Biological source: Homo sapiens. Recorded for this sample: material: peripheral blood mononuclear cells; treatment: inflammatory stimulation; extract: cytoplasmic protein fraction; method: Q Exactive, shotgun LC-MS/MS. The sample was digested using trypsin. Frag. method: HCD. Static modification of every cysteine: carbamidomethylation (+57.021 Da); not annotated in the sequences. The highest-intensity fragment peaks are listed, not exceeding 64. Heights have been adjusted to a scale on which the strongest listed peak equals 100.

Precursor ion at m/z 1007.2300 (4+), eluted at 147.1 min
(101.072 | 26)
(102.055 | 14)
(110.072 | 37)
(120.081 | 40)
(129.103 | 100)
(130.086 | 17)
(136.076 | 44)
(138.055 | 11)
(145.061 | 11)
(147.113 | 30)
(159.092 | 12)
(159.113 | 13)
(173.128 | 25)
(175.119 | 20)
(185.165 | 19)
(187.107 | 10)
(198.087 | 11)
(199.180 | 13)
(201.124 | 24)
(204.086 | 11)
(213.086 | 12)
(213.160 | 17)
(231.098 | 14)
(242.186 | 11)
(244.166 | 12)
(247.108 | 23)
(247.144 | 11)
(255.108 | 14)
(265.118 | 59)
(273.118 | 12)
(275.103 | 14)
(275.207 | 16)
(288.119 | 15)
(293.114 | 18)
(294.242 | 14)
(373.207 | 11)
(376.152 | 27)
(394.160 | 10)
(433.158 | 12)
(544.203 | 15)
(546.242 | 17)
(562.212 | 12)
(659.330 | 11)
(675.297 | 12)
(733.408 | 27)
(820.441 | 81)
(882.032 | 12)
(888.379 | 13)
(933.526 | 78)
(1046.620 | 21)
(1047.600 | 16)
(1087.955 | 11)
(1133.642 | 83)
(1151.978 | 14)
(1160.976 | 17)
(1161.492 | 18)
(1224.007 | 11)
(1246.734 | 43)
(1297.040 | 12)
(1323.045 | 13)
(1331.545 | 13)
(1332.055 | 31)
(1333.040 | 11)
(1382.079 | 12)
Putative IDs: {"EYTEGLTEAKEDDDGDHSSLQSGQSVISLLSSEELKK as its M+1 isotope": 0.85, "anything else": 0.15}
Modifications: none | Molecular formula: C168H270N44O70 | Protein match: Pro-interleukin-16 (IL16, Q14005) | Position in protein: 1056-1092 | Taxon: Homo sapiens | Order not fixed by the main ion series: E1-Y2, E4-Q21, S22-Q24, S25-V26, S32-L35
Fragment annotation: [(147.113, "y(1)+"), (275.207, "y(2)+"), (733.408, "y(6)+"), (820.441, "y(7)+"), (933.526, "y(8)+"), (1046.620, "y(9)+"), (1133.642, "y(10)+"), (1246.734, "y(11)+"), (293.114, "b(2)+"), (394.160, "b(3)+"), (1160.976, "b(21)++"), (1297.040, "b(24)++"), (129.103, "y(1)-H2O+"), (130.086, "y(1)-NH3+"), (275.103, "b(2)-H2O+"), (376.152, "b(3)-H2O+"), (562.212, "b(5)-H2O+"), (675.297, "b(6)-H2O+"), (1087.955, "b(20)-H2O++"), (1151.978, "b(21)-H2O++"), (1224.007, "b(23)-H2O++"), (1331.545, "b(25)-H2O++"), (1332.055, "b(25)-NH3++"), (102.055, "a(1)+"), (265.118, "a(2)+"), (145.061, "int SG"), (159.113, "int SV-CO"), (173.128, "int SL-CO"), (185.165, "int VI-CO"), (187.107, "int SV"), (201.124, "int SL"), (213.086, "int TE-H2O"), (213.160, "int VI"), (231.098, "int TE"), (242.186, "int LK"), (255.108, "int QSG-H2O"), (273.118, "int QSG"), (288.119, "int TEG"), (433.158, "int SSEE"), (101.072, "imm Q"), (110.072, "imm H"), (136.076, "imm Y")]